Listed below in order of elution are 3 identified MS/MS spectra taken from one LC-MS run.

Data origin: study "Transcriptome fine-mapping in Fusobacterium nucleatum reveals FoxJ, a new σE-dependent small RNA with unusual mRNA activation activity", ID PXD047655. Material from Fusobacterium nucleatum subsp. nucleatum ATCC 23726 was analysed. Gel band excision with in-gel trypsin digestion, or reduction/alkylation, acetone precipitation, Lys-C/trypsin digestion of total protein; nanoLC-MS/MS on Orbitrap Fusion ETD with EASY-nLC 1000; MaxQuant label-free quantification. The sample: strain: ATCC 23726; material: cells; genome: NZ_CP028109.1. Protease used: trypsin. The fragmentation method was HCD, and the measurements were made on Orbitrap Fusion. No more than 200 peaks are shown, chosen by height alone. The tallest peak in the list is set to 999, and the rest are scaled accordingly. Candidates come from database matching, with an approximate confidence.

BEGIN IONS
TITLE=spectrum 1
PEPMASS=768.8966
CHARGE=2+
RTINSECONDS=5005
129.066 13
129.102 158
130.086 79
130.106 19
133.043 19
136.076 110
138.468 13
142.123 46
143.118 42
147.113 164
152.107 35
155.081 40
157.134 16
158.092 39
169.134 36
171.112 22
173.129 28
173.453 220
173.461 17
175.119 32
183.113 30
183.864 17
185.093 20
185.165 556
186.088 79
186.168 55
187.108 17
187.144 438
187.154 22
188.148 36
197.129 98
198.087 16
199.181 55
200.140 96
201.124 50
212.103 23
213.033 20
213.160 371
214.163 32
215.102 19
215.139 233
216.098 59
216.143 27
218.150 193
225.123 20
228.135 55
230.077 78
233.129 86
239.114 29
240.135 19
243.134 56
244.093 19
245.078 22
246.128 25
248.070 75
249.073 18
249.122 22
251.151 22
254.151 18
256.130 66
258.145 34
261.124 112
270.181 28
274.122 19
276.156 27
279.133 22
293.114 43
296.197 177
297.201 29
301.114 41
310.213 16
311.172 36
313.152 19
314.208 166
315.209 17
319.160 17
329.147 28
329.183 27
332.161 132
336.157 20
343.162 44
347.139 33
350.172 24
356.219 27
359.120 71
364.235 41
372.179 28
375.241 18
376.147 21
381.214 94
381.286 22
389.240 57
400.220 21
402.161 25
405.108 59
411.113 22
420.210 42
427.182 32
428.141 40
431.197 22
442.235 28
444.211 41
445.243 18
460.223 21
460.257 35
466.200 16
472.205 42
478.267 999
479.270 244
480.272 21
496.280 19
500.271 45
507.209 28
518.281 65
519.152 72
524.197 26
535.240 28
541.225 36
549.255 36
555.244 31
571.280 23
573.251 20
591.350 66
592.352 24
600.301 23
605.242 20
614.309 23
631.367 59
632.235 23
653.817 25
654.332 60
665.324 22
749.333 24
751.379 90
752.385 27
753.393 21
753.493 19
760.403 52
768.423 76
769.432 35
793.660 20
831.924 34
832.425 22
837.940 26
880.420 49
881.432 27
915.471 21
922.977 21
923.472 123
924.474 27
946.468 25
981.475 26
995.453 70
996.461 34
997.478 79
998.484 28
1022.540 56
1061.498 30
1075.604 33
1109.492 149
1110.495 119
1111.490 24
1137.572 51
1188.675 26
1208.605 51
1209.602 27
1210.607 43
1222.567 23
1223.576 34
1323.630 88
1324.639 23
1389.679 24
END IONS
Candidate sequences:
1. VLTLNDEC(cam)IPYAK isolated at M+1 (prob. 0.99)
Bond coverage: 11 of 12 | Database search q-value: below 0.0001 | Neutral mass: 1535.779 Da (M+1 peak)
Interpreted peaks: 129.102 [y1-18]; 130.086 [y1-17]; 130.106 [y1-18 isotope]; 133.043 [imm C(cam)]; 136.076 [imm Y]; 147.113 [y1]; 185.165 [a2]; 186.168 [a2 isotope]; 187.144 [int LT-28]; 188.148 [int LT-28 isotope]; 197.129 [int LT-18]; 200.140 [y2-18]; 201.124 [y2-17]; 213.160 [b2]; 214.163 [b2 isotope]; 215.139 [int LT]; 216.143 [int LT isotope]; 218.150 [y2]; 228.135 [int LN]; 230.077 [int ND]; 233.129 [int PY-28]; 245.078 [int DE]; 246.128 [int C(cam)I-28]; 261.124 [int PY]; 274.122 [int C(cam)I]; 296.197 [b3-18]; 297.201 [b3-18 isotope]; 311.172 [int TLN-18]; 314.208 [b3]; 315.209 [b3 isotope]; 329.183 [int TLN]; 332.161 [int PYA]; 343.162 [int LND]; 359.120 [int NDE]; 381.214 [y3]; 405.108 [int DEC(cam)]; 444.211 [int TLND]; 445.243 [int IPYA]; 460.257 [y4-18]; 472.205 [int LNDE]; 478.267 [y4]; 479.270 [y4 isotope]; 480.272 [y4 2nd isotope]; 519.152 [int NDEC(cam)]; 591.350 [y5]; 592.352 [y5 isotope]; 751.379 [y6]; 752.385 [y6 isotope]; 753.393 [y6 2nd isotope]; 880.420 [y7]; 881.432 [y7 isotope]; 995.453 [y8]; 996.461 [y8 isotope]; 1109.492 [y9]; 1110.495 [y9 isotope]; 1111.490 [y9 2nd isotope]; 1137.572 [b10-18]; 1222.567 [y10]; 1223.576 [y10 isotope]; 1323.630 [y11]; 1324.639 [y11 isotope]; 1389.679 [b12]

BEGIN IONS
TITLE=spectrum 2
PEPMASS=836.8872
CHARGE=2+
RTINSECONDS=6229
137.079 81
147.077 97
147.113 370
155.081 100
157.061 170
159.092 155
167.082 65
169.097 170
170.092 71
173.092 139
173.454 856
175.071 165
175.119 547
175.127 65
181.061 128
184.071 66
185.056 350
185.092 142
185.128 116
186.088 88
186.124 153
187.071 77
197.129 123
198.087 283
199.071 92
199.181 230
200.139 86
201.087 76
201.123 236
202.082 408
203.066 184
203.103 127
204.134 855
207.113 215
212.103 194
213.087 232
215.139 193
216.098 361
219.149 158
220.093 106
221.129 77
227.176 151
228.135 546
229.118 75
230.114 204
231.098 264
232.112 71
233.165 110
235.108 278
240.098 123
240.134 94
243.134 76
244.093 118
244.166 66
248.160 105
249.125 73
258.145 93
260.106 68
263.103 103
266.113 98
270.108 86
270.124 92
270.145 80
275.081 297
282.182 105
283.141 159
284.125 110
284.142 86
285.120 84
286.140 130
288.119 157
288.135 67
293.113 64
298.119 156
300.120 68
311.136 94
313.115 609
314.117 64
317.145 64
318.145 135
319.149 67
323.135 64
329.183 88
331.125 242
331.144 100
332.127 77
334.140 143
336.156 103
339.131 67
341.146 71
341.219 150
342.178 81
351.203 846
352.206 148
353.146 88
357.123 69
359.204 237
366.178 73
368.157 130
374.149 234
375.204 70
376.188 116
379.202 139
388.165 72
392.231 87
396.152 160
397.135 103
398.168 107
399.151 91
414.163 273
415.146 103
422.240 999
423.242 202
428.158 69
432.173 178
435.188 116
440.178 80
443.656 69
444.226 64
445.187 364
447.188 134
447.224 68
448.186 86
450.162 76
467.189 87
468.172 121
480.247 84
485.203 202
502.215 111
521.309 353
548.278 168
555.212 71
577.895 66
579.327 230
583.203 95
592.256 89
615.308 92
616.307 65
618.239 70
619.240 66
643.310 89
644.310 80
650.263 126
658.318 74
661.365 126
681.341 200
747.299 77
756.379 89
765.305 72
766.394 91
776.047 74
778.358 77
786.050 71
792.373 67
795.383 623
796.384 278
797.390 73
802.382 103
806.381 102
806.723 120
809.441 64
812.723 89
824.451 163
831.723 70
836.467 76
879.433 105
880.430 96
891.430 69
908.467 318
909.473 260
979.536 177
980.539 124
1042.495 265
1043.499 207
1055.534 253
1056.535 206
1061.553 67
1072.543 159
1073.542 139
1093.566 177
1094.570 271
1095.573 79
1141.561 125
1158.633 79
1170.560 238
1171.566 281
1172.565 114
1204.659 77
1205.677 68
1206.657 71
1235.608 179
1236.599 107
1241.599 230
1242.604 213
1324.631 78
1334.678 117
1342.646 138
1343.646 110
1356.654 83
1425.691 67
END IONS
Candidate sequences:
1. N(deam)SQTADFINC(cam)VAFGK (prob. 0.98)
Mass error: +2.1 ppm | Bond coverage: 13 of 14 | Neutral mass: 1671.760 Da
Interpreted peaks: 147.113 [y1]; 175.071 [a2]; 185.056 [b2-18]; 186.124 [y2-18]; 203.066 [b2]; 204.134 [y2]; 270.108 [int TAD-18]; 288.119 [int TAD]; 313.115 [b3-18]; 314.117 [b3-18 isotope]; 317.145 [int SQT]; 331.125 [b3]; 331.144 [int C(cam)VA]; 332.127 [b3 isotope]; 334.140 [int ADF]; 351.203 [y3]; 352.206 [y3 isotope]; 374.149 [int NC(cam)V]; 375.204 [int FIN]; 376.188 [int DFI]; 388.165 [int INC(cam)]; 414.163 [b4-18]; 415.146 [b4-17]; 422.240 [y4]; 423.242 [y4 isotope]; 432.173 [b4]; 435.188 [int TADF]; 445.187 [int NC(cam)VA]; 447.224 [int ADFI]; 485.203 [b5-18]; 521.309 [y5]; 618.239 [b6]; 681.341 [y6]; 747.299 [b7-18]; 765.305 [b7]; 778.358 [y7-17]; 795.383 [y7]; 796.384 [y7 isotope]; 797.390 [y7 2nd isotope]; 908.467 [y8]; 909.473 [y8 isotope]; 1055.534 [y9]; 1056.535 [y9 isotope]; 1170.560 [y10]; 1171.566 [y10 isotope]; 1172.565 [y10 2nd isotope]; 1241.599 [y11]; 1242.604 [y11 isotope]; 1324.631 [y12-18]; 1342.646 [y12]; 1343.646 [y12 isotope]

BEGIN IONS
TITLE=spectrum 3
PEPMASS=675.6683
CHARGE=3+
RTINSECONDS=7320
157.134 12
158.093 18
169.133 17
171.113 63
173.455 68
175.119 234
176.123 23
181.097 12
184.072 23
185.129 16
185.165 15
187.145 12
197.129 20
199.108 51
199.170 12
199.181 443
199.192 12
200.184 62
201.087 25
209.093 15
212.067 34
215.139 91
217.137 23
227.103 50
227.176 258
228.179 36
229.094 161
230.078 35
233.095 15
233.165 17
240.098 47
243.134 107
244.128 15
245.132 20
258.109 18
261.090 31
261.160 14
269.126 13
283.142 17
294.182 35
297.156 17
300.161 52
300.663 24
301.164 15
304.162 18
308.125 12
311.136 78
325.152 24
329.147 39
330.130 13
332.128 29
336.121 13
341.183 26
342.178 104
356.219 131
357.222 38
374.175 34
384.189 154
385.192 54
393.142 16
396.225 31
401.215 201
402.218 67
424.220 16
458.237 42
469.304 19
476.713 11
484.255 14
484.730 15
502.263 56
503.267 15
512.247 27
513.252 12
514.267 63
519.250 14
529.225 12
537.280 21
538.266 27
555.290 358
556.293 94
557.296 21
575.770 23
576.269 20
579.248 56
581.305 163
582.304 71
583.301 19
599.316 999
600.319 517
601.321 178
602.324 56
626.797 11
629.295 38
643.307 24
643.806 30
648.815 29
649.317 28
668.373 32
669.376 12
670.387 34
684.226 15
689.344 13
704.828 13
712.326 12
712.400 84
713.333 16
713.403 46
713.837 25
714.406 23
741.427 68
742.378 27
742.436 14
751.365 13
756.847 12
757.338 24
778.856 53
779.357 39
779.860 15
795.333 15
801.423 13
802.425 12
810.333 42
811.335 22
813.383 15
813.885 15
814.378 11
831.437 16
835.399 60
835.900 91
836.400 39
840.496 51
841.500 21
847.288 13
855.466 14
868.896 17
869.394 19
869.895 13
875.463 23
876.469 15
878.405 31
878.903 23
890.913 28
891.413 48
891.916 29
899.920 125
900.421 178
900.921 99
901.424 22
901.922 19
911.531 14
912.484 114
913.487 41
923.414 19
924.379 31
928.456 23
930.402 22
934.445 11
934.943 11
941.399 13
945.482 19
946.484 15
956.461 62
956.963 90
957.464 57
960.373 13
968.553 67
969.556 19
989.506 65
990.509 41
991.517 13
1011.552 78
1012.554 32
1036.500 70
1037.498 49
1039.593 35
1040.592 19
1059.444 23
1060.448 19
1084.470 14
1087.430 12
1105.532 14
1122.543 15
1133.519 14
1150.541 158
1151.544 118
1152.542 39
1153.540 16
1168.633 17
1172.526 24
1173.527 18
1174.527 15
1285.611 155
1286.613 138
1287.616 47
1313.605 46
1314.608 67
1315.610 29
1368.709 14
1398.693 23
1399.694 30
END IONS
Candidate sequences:
1. ILELMEAVDNYIPTPER and a sodium ion in place of a proton (+21.982 Da), position not fixed by the fragments (prob. 0.90)
Neutral mass: 2023.983 Da
Interpreted peaks: 158.093 [y1-17]; 171.113 [int AV]; 175.119 [y1]; 176.123 [y1 isotope]; 181.097 [int PT-18]; 199.108 [int PT]; 199.181 [a2]; 200.184 [a2 isotope]; 201.087 [int EA]; 209.093 [int PE-18]; 215.139 [int LE-28]; 217.137 [int LM-28]; 227.103 [int PE]; 227.176 [b2]; 228.179 [b2 isotope]; 233.095 [int ME-28]; 243.134 [int LE]; 245.132 [int LM]; 261.090 [int ME]; 300.161 [y5^2]; 300.663 [y5^2 isotope]; 301.164 [y5^2 2nd isotope]; 304.162 [y2]; 332.128 [int MEA]; 356.219 [b3]; 357.222 [b3 isotope]; 374.175 [int ELM]; 384.189 [y3-17]; 385.192 [y3-17 isotope]; 401.215 [y3]; 402.218 [y3 isotope]; 469.304 [b4]; 484.255 [y4-18]; 502.263 [y4]; 503.267 [y4 isotope]; 581.305 [y5-18]; 582.304 [y5-18 isotope]; 599.316 [y5]; 600.319 [y5 isotope]; 601.321 [y5 2nd isotope]; 602.324 [y5 3rd isotope]; 648.815 [y11^2]; 649.317 [y11^2 isotope]; 704.828 [y12-17^2]; 712.400 [y6]; 713.333 [y12^2]; 713.403 [y6 isotope]; 713.837 [y12^2 isotope]; 714.406 [y6 2nd isotope]; 778.856 [y13^2]; 779.357 [y13^2 isotope]; 779.860 [y13^2 2nd isotope]; 835.399 [y14^2]; 835.900 [y14^2 isotope]; 836.400 [y14^2 2nd isotope]; 875.463 [y7]; 876.469 [y7 isotope]; 890.913 [y15-18^2]; 891.413 [y15-17^2]; 891.916 [y15-17^2 isotope]; 899.920 [y15^2]; 900.421 [y15^2 isotope]; 900.921 [y15^2 2nd isotope]; 901.424 [y15^2 3rd isotope]; 956.461 [y16^2]; 956.963 [y16^2 isotope]; 957.464 [y16^2 2nd isotope]; 989.506 [y8]; 990.509 [y8 isotope]; 991.517 [y8 2nd isotope]; 1036.500 [b9]; 1037.498 [b9 isotope]; 1122.543 [a10]; 1133.519 [b10-17]; 1150.541 [b10]; 1151.544 [b10 isotope]; 1152.542 [b10 2nd isotope]; 1153.540 [b10 3rd isotope]; 1285.611 [a11]; 1286.613 [a11 isotope]; 1287.616 [a11 2nd isotope]; 1313.605 [b11]; 1314.608 [b11 isotope]; 1315.610 [b11 2nd isotope]